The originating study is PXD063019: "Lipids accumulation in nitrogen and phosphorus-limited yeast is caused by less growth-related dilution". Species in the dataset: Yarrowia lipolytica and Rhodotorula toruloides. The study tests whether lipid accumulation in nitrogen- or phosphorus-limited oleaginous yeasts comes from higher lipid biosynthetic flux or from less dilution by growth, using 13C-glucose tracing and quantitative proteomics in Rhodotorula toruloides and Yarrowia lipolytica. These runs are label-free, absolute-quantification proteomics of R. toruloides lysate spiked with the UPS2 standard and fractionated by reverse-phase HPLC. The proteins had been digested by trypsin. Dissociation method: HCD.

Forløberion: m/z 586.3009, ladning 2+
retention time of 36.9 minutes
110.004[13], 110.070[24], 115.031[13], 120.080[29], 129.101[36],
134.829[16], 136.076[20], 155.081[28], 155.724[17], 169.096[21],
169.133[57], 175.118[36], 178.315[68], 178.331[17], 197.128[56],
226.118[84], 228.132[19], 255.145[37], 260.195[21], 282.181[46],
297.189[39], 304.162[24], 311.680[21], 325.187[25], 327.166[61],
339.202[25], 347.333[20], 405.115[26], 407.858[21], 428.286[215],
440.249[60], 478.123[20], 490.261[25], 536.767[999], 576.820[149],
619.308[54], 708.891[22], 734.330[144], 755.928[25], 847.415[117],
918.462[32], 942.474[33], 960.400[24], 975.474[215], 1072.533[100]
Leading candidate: VPGALDESVER
Reliability: 0.99
Also possible: none
Mods: none
Molecular formula: C49H82N14O19
Precursor error: -0.7 ppm
Precursor neutral mass: 1170.587 Da
Residues whose order the peaks leave open: S8-V9
Ions assigned:
- y10^2, 536.77
- y9, 975.47
- y6, 734.33
- y7, 847.42
- y10, 1072.53
- int PGA, 226.12
- a2, 169.13
- b2, 197.13
- y5, 619.31
- a4, 297.19
- y1, 175.12
- y8, 918.46
- int PG, 155.08
- int PGAL, 339.20
- b4, 325.19
- y4, 490.26
- y2, 304.16